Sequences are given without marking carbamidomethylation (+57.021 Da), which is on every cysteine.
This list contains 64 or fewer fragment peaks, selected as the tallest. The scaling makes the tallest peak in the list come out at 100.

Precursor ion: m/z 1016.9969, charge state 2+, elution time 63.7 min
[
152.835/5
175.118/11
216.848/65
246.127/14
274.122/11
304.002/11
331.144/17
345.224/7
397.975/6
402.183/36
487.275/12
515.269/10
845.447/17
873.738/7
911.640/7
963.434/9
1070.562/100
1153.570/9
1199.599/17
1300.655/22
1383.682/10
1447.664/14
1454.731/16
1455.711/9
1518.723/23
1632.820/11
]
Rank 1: CIGAIAM[Oxidation]TEPGAGSDLQGIR (confidence 99%)
Elemental formula: C83H141N25O30S2
Theoretical neutral mass: 2031.9718 Da
Error: +3.7 ppm
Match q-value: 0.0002
Protein's organism: Bos taurus
Neutral mass: 2031.979 Da
Assignments: y1 (175.118), y3 (345.224), y8 (845.447), y11 (1070.562), y12 (1199.599), y13 (1300.655), y14 (1447.664), y15 (1518.723), b2 (274.122), b3 (331.144), b4 (402.183), b5 (515.269), b9 (963.434), y14-64 (1383.682), y15-64 (1454.731), a2 (246.127)

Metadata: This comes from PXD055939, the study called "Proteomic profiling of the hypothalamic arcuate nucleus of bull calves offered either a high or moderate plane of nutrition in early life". The sample originates from Bos taurus. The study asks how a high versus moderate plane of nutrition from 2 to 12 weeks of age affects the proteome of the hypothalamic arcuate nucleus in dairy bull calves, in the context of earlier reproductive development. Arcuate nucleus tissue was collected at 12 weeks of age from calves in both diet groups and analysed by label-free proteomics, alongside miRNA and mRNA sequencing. Sample details: material: hypothalamic arcuate nucleus. Cleaved with trypsin. Which instrument and fragmentation? Q Exactive HF and HCD.